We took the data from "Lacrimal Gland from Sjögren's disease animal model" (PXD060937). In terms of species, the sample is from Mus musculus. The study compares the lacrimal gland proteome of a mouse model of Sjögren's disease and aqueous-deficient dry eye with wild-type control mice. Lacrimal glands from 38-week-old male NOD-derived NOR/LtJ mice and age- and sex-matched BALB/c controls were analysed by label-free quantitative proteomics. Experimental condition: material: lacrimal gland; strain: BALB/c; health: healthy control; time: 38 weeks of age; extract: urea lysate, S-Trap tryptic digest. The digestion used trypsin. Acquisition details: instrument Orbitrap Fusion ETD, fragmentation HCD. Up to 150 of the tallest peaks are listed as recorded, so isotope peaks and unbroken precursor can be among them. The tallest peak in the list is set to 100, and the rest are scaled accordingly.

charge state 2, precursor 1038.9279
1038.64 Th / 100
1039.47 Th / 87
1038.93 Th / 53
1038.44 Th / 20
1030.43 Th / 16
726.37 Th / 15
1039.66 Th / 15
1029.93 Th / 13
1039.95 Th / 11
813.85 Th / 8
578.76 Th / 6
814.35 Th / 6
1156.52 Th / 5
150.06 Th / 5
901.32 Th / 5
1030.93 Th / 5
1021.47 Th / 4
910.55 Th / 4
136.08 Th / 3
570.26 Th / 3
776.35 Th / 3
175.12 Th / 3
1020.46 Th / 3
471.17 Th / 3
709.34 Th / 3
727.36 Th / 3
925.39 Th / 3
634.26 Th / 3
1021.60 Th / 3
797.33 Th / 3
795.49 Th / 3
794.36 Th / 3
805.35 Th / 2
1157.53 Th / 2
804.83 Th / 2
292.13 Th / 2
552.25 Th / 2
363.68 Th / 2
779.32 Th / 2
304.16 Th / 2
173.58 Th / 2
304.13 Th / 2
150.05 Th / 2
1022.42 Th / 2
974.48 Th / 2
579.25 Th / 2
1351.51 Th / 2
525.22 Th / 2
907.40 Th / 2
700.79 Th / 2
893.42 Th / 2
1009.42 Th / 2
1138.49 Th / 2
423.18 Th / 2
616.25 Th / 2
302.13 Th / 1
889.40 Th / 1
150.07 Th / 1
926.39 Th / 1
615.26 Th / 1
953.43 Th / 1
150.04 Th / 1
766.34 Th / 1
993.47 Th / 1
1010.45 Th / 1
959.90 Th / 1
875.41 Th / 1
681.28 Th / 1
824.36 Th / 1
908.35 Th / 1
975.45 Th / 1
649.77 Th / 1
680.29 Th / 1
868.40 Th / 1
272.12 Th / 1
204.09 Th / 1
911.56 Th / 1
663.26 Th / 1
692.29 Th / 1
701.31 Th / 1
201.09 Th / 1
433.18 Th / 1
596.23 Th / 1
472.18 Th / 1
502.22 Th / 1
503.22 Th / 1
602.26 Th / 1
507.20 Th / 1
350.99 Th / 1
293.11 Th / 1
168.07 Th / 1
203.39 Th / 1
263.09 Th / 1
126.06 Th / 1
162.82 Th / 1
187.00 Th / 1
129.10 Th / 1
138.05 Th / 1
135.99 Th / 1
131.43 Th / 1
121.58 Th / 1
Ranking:
* GTYEPEEDWEDHREER: good, 90%
PTMs: none; Formula: C87H121N25O35; Calculated monoisotopic mass: 2075.8457 Da; Error: -2.1 ppm; Explained intensity: 32%; Bonds covered: 7 of 15; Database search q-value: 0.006; Protein match: Aquaporin-5 (Aqp5, Q9WTY4); Residues: 241-256; Stretches of unproven order: G1-T2, Y3-E4, P5-E6, E7-D8, W9-D11, H12-E14
Annotation: 136.08 is immonium Y; 175.12 is y(1); 304.13 is b(3)-18; 304.16 is y(2); 433.18 is b(4)-18; 471.17 is int. PEED; 472.18 is int. PEED iso1; 578.76 is y(8)^2; 692.29 is y(10)-17^2; 700.79 is y(10)^2; 709.34 is y(5)-17; 726.37 is y(5); 727.36 is y(5) iso1; 804.83 is y(12)-18^2; 813.85 is y(12)^2; 814.35 is y(12)^2 iso1; 824.36 is y(6)-17; 959.90 is y(14)^2; 1029.93 is parent-18^2; 1030.43 is parent-18^2 iso1; 1030.93 is parent-18^2 iso2; 1038.93 is parent^2; 1138.49 is y(8)-18; 1156.52 is y(8); 1157.53 is y(8) iso1; 1351.51 is b(11)